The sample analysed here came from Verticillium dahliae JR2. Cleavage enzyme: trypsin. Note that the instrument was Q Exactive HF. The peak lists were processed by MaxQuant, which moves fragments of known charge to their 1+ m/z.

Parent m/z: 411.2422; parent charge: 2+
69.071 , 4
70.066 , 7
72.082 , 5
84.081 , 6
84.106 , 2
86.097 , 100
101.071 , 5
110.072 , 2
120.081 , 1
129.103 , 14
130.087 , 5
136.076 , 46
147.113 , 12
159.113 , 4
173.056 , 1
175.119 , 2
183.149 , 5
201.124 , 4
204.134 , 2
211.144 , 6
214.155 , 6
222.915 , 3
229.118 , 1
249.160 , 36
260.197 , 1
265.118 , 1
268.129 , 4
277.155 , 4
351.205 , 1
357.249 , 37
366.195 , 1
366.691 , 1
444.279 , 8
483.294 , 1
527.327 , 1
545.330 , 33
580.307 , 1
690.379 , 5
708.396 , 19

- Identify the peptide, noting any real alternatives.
  IYTSPIK (prob. 0.99)

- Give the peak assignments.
  imm. L/I 86.097 | imm. Y 136.076 | y3 357.249 | a2 249.160 | y5 545.330 | y6 708.396 | y1-18 129.103 | y1 147.113 | y4 444.279 | imm. P 70.066 | imm. K-17 84.081 | int PI 211.144 | int PI-28 183.149 | y1-17 130.087 | y6-18 690.379 | b2 277.155 | y2 260.197 | int YT 265.118

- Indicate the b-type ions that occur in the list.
  b2.